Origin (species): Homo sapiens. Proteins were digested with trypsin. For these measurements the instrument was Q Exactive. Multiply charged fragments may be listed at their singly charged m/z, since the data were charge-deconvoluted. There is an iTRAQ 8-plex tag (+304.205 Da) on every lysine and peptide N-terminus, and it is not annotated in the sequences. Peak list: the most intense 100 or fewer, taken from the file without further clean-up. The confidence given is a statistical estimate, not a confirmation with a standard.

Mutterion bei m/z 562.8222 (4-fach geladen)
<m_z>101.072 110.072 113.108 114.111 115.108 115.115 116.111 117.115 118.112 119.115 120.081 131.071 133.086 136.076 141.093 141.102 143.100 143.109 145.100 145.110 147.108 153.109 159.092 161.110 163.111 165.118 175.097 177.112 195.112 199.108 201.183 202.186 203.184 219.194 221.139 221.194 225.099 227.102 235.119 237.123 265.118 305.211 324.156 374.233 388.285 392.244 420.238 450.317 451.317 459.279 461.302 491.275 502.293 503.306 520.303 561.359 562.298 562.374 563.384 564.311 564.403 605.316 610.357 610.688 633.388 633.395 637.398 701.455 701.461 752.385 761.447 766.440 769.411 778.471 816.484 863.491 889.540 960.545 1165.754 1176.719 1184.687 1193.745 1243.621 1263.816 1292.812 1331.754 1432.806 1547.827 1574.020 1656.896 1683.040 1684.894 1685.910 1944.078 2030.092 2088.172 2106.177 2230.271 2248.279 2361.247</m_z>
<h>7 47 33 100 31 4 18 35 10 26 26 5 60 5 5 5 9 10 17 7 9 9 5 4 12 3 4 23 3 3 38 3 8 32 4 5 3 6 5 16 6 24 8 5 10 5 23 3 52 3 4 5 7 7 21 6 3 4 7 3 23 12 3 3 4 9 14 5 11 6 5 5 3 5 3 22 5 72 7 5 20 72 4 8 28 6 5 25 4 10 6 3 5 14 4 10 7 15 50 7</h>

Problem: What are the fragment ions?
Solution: 451.32 -> y1 +K; 701.46 -> y3 +HL; 816.48 -> y4 +D; 610.36 -> y10 3+; 420.24 -> b1 +N[Deamidated]; 491.28 -> b2 +A; 605.32 -> b3 +N; 752.39 -> b4 +F; 1184.69 -> b5 +K; 1331.75 -> b6 +F; 1432.81 -> b7 +T; 1547.83 -> b8 +D; 1684.89 -> b9 +H; 392.24 -> a1; 1656.90 -> a9; 2248.28 -> precursor; 110.07 -> immonium H; 305.21 -> whole tag; 113.11 -> reporter ion; 114.11 -> reporter ion; 115.11 -> reporter ion; 115.12 -> reporter ion; 116.11 -> reporter ion; 117.12 -> reporter ion; 118.11 -> reporter ion; 119.12 -> reporter ion; 610.69 -> y10 3+ 13C; 1685.91 -> b9 13C

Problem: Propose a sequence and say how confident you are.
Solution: N[Deamidated]ANFKFTDHLK
Estimated confidence: 99%